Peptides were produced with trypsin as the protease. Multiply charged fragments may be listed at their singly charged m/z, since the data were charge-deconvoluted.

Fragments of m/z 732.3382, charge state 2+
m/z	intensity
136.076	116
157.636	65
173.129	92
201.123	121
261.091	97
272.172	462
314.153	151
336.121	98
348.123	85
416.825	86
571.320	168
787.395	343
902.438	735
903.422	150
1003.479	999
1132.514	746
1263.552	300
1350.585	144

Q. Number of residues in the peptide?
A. It has 13 residues.

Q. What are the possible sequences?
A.
1) LSMETDTDEAVPR (0.99)

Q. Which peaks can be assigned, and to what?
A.
1003.479 y9
1132.514 y10
272.172 y2
787.395 y7
1263.552 y11
571.320 y5
314.153 b3-H2O
1350.585 y12
201.123 b2
261.091 int(ME)
173.129 a2
348.123 int(SME)

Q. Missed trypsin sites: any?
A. There are none.

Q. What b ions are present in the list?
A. b2.

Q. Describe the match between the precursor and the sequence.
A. Calculated m/z: 732.3378; error: +0.6 ppm.